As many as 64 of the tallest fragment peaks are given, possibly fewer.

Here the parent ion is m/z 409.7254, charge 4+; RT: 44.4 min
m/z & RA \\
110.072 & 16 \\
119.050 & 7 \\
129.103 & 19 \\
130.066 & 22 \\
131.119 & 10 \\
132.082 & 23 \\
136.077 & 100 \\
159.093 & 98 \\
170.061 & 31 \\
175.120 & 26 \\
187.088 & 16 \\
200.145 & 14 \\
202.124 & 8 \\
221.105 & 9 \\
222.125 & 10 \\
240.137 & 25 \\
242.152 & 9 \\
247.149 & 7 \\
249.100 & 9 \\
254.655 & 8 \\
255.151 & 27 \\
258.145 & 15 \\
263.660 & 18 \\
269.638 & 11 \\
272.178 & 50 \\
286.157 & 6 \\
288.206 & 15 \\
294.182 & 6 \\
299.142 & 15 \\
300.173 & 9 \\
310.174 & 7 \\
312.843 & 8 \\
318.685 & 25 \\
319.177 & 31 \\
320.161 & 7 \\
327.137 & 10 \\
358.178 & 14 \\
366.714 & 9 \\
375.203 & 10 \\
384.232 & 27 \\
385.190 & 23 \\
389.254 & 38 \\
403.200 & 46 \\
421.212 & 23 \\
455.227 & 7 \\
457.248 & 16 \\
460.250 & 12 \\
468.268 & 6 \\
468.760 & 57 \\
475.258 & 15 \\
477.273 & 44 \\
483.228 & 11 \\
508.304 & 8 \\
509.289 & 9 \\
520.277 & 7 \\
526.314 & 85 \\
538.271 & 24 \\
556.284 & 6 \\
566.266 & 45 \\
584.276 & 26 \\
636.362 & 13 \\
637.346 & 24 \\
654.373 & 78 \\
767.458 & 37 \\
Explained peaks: 175.120 = y1 +R, 288.206 = y2 +L, 389.254 = y3 +T, 526.314 = y4 +H, 263.660 = y4 2+, 654.373 = y5 +Q, 767.458 = y6 +L, 384.232 = y6 2+, 477.273 = y7 2+ +W, 460.250 = y10 3+ +YYV, 258.145 = b2 +EK, 421.212 = b3 +Y, 584.276 = b4 +Y, 508.304 = y4-H2O, 509.289 = y4-NH3, 254.655 = y4-H2O 2+, 636.362 = y5-H2O, 637.346 = y5-NH3, 318.685 = y5-H2O 2+, 319.177 = y5-NH3 2+, 468.268 = y7-H2O 2+, 468.760 = y7-NH3 2+, 240.137 = b2-H2O, 403.200 = b3-H2O, 566.266 = b4-H2O, 556.284 = a4, 242.152 = internal LQ, 272.178 = internal WL-CO, 286.157 = internal VW, 299.142 = internal YY-CO, 300.173 = internal WL, 327.137 = internal YY, 110.072 = immonium H, 136.077 = immonium Y, 159.093 = immonium W
Proposed sequence: EKYYVWLQHTLR (prob. 99%)
Chemical formula: C78H114N20O19 | Calculated monoisotopic mass: 1634.8569 Da | Matched intensity: 73% | Bonds covered: 10 of 11 | Source protein: CASP8 and FADD-like apoptosis regulator (CFLAR, O15519) | Neutral mass: 1634.872 Da | Stretches of unproven order: E1-K2

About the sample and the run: The sample analysed here came from Homo sapiens. The digesting enzyme was trypsin. MS2 fragmentation method: HCD.